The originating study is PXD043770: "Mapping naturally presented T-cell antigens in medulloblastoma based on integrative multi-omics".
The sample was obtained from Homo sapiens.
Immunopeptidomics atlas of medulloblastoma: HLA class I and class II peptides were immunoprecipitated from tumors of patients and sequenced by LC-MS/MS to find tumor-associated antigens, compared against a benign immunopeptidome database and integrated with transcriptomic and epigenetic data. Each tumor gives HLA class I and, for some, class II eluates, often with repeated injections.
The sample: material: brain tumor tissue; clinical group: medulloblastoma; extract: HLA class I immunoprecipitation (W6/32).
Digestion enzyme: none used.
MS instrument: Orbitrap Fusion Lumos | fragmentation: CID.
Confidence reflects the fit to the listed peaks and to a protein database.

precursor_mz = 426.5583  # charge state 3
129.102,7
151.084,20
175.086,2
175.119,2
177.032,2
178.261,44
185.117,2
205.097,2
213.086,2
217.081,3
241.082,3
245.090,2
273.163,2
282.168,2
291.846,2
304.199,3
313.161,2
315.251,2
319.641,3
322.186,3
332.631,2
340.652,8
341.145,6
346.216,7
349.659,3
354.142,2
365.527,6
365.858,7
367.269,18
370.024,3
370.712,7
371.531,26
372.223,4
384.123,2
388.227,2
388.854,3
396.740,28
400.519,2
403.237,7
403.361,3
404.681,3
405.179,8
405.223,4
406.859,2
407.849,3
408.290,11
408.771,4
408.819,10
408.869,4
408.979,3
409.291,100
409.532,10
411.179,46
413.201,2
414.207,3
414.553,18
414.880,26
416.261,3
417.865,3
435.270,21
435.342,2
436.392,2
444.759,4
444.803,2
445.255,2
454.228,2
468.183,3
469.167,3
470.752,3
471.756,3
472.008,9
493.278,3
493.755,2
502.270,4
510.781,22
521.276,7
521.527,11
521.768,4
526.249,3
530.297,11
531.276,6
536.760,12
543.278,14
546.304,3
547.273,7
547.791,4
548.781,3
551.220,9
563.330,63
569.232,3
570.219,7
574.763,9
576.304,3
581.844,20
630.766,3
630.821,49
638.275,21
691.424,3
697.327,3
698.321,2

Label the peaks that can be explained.
241.082 (b2-NH3) | 282.168 (y4 2+) | 322.186 (y2) | 346.216 (y5 2+) | 349.659 (b6-NH3 2+) | 354.142 (b3-H2O) | 388.227 (y6-NH3 2+) | 396.740 (y6 2+) | 435.270 (y3) | 444.759 (y7-H2O 2+) | 468.183 (b4-H2O) | 469.167 (b4-NH3) | 502.270 (y8-NH3 2+) | 510.781 (y8 2+) | 546.304 (y4-NH3) | 547.791 (b9-H2O 2+) | 563.330 (y4) | 569.232 (b5-H2O) | 570.219 (b5-NH3) | 691.424 (y5) | 697.327 (b6-H2O)

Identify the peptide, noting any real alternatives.
QENNTKQLRF
Certainty: 99%